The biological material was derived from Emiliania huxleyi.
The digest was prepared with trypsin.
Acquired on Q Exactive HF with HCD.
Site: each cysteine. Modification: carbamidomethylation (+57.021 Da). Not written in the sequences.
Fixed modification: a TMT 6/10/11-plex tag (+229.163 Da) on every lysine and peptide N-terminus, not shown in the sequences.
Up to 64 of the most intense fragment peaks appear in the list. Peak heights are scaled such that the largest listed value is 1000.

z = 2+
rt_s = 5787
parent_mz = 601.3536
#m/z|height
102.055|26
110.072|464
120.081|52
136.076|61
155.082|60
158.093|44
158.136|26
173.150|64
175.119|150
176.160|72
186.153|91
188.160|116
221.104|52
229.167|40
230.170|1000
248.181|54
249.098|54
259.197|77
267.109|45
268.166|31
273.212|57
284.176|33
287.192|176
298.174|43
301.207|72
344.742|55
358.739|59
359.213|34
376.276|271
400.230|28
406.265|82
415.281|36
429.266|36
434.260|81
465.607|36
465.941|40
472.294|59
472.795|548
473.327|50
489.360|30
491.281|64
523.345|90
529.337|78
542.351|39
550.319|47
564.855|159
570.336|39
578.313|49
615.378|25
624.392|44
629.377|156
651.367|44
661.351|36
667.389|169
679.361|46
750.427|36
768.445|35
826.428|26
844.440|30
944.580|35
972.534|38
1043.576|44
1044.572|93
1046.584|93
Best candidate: GFGSTFK, probability 0.99
Modifications: only the fixed ones; Chemical formula: C51[13C]8H90N10[15N]2O14; Share of listed intensity explained: 37%; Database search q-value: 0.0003; Observed mass: 1200.693 Da
Annotated peaks:
imm(F) 120.081
whole tag 230.170
a1+ 259.197
b1+ 287.192
y1+ 376.276
a2+ 406.265
b2+ 434.260
b3+ 491.281
y2+ 523.345
a4+ 550.319
b4+ 578.313
y3+ 624.392
a5+ 651.367
b5-H2O+ 661.351
b5+ 679.361
y5+ 768.445
b6+ 826.428